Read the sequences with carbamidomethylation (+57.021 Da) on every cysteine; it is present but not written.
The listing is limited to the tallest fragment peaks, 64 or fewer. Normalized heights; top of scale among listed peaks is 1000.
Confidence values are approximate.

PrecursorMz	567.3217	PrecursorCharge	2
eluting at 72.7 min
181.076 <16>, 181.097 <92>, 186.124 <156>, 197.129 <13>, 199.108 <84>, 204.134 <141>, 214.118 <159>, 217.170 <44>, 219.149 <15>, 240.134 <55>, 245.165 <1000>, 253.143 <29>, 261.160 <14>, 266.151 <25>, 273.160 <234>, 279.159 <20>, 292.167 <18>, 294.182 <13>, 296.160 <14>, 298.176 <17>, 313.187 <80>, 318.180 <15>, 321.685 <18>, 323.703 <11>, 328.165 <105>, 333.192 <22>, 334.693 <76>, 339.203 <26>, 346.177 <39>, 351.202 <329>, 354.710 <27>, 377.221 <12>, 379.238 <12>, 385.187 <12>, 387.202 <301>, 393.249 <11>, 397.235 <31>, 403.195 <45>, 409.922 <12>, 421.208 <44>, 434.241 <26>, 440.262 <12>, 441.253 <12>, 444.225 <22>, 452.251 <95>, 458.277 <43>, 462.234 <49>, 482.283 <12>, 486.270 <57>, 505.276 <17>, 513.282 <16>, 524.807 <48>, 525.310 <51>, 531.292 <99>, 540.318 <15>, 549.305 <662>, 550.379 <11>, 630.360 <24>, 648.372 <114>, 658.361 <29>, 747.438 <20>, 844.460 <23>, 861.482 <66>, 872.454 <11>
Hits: {"(+26.02)-FVNVVPTFGK": "probable"}
Monoisotopic mass: 1132.6281 Da; Precursor error: +0.7 ppm; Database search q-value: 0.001; From protein: Ubiquitin-like FUBI-ribosomal protein eS30 fusion protein (FAU, P62861); Protein positions: 116-125; Species: Homo sapiens; Measured neutral mass: 1132.629 Da
Matched peaks: y2+ at 204.134; y3+ at 351.202; y4+ at 452.251; y5+ at 549.305; y6+ at 648.372; y7+ at 747.438; y8+ at 861.482; b2+ at 273.160; b3+ at 387.202; b4+ at 486.270; y2-H2O+ at 186.124; y3-H2O+ at 333.192; y4-H2O+ at 434.241; y5-H2O+ at 531.292; y5-H2O++ at 266.151; y6-H2O+ at 630.360; y8-NH3+ at 844.460; a2+ at 245.165; a4+ at 458.277; int(PT-H2O) at 181.097; int(VP) at 197.129; int(PT) at 199.108; int(VN) at 214.118; int(VPT) at 298.176; int(VNV) at 313.187; int(PTF-H2O) at 328.165; int(PTF) at 346.177; int(PTFG) at 403.195

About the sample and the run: Digestion enzyme: trypsin. Spectra from Q Exactive, fragmentation method HCD.